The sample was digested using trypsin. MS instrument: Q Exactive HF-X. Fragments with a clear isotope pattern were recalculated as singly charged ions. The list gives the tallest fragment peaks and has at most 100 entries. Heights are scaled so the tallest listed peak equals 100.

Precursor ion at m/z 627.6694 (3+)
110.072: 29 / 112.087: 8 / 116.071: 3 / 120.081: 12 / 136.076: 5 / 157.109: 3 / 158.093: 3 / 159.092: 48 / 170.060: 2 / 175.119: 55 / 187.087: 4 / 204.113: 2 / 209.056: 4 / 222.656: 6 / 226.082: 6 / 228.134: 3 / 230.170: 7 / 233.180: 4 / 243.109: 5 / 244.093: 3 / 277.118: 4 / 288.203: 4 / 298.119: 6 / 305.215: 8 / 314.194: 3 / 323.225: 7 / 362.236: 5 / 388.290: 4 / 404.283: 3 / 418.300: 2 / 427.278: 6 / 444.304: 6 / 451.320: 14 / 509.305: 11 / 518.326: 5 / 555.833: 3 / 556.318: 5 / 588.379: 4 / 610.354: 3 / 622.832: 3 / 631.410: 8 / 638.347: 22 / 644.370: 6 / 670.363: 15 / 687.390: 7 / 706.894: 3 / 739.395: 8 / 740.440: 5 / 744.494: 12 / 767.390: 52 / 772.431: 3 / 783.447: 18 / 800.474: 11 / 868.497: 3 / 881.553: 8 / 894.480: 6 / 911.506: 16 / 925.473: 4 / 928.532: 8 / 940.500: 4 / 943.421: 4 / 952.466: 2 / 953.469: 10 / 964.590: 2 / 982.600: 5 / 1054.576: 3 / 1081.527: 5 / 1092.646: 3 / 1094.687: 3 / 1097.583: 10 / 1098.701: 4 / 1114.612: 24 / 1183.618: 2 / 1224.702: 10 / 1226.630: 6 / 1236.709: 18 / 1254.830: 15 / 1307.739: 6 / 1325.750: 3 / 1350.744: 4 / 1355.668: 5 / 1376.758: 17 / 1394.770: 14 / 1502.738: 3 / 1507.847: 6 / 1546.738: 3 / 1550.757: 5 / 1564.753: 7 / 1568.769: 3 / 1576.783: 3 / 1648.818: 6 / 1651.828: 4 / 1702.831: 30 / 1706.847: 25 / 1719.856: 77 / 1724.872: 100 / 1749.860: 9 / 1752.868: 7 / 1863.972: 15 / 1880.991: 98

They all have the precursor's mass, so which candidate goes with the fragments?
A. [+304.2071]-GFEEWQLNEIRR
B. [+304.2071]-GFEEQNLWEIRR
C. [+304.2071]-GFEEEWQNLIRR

A, i.e. [+304.2071]-GFEEWQLNEIRR. The counts of b and y ions that match are 13 for A, 9 for B and 9 for C.

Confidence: secure, 99%
Annotated peaks:
* 1880.99 = precursor
* 175.12 = y(1)
* 767.39 = b(4)
* 159.09 = imm W
* 1114.61 = y(8)
* 638.35 = b(3)
* 783.45 = y(6)-NH3
* 911.51 = y(7)-NH3
* 670.36 = y(5)-NH3
* 120.08 = imm F
* 800.47 = y(6)
* 509.31 = b(2)
* 953.47 = b(5)
* 1097.58 = y(8)-NH3
* 112.09 = imm R-NH3
* 928.53 = y(7)
* 739.40 = a(4)
* 305.22 = whole tag
* 687.39 = y(5)
* 1226.63 = y(9)-NH3
* 444.30 = y(3)
* 427.28 = y(3)-NH3
* 222.66 = y(3)^2
* 1081.53 = b(6)
* 362.24 = b(1)
* 556.32 = y(4)-NH3
* 1355.67 = y(10)-NH3
* 925.47 = a(5)
* 158.09 = y(1)-NH3
* 314.19 = y(2)-NH3
* 610.35 = a(3)
* 1502.74 = y(11)-NH3
* 157.11 = y(1)-H2O